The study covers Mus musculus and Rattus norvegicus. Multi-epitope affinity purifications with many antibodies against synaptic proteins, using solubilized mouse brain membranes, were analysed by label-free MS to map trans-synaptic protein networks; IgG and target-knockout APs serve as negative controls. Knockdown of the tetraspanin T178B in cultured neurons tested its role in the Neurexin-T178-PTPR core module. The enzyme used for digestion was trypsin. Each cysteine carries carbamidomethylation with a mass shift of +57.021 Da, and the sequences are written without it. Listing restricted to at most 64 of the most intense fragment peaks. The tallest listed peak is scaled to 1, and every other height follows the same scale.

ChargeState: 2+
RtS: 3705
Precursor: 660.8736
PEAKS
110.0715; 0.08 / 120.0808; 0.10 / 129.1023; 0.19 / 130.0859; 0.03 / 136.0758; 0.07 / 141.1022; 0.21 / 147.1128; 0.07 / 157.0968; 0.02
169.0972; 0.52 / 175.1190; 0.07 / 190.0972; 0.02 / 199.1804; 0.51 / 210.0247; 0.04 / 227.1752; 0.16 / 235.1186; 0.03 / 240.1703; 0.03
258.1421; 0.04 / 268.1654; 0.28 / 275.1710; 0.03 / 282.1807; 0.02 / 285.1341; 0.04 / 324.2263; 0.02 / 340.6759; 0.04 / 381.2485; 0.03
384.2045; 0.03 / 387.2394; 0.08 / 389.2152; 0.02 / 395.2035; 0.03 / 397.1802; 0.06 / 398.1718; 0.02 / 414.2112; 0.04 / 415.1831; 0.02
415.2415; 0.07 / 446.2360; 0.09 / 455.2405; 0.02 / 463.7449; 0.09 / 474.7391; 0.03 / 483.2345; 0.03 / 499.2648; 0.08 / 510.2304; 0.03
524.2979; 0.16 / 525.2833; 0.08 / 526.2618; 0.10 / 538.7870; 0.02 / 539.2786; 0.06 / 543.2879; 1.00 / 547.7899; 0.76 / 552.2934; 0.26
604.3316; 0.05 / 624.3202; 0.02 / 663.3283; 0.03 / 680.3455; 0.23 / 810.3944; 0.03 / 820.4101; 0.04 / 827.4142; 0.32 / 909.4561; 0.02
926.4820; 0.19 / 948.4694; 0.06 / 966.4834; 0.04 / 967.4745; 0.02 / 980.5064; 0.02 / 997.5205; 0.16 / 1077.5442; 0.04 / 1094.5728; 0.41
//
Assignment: ILPAVFHPGNQK
Confidence: 99%
Chemical formula: C62H97N17O15; Mass error: -1.8 ppm; Bonds covered: 11 of 11; Precursor neutral mass: 1319.733 Da; Cleavage: one end was not made by the enzyme; Residues whose order the peaks leave open: none
Identified fragments: 147.1128: y1 +K; 275.1710: y2 +Q; 389.2152: y3 +N; 446.2360: y4 +G; 543.2879: y5 +P; 680.3455: y6 +H; 340.6759: y6²⁺; 827.4142: y7 +F; 414.2112: y7²⁺; 926.4820: y8 +V; 463.7449: y8²⁺; 997.5205: y9 +A; 499.2648: y9²⁺; 1094.5728: y10 +P; 547.7899: y10²⁺; 604.3316: y11²⁺ +L; 227.1752: b2 +IL; 324.2263: b3 +P; 129.1023: y1-H2O; 130.0859: y1-NH3; 258.1421: y2-NH3; 526.2618: y5-NH3; 810.3944: y7-NH3; 909.4561: y8-NH3; 1077.5442: y10-NH3; 539.2786: y10-NH3²⁺; 199.1804: a2; 141.1022: int PA-CO; 169.0972: int PA; 235.1186: int HP; 268.1654: int PAV; 282.1807: int LPA; 285.1341: int FH; 381.2485: int LPAV; 384.2045: int VFH; 397.1802: int PGNQ; 455.2405: int AVFH; 552.2934: int PAVFH; 110.0715: immonium H; 120.0808: immonium F